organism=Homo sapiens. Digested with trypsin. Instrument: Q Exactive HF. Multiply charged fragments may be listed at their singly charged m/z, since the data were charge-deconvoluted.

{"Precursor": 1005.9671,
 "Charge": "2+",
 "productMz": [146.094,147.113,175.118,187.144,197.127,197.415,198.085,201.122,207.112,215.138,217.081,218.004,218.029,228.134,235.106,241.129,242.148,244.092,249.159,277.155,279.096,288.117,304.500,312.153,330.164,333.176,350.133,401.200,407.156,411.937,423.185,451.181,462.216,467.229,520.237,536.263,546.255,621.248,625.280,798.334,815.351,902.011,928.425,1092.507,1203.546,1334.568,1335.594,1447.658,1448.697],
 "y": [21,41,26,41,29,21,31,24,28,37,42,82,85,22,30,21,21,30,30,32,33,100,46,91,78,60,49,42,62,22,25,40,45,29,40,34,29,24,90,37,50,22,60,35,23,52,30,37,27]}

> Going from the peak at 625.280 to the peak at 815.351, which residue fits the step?
The interval measures 190.071 and matches tryptophan (W) with oxidation to kynurenine, residue mass 190.074.

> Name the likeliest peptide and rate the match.
ITDAYLDQYLW[Trp->Kynurenin]YEADK
Match probability: 90%
Lower-ranked matches: none

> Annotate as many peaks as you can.
147.113	y1
187.144	a2
197.127	b2-H2O
207.112	internal AY-CO
215.138	b2
217.081	internal TD
235.106	internal AY
244.092	internal DQ
249.159	internal YL-CO
277.155	internal YL
288.117	internal TDA
312.153	b3-H2O
330.164	b3
333.176	y3
350.133	internal DAY
401.200	b4
407.156	internal DQY
451.181	internal TDAY
462.216	y4
467.229	internal YLW[Trp->Kynurenin]
520.237	internal YLDQ
546.255	y8++
625.280	y5
798.334	y6-NH3
815.351	y6
928.425	y7
1334.568	y10
1447.658	y11

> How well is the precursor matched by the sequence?
The m/z should be 1005.9702 in theory, so the error is -3.1 ppm.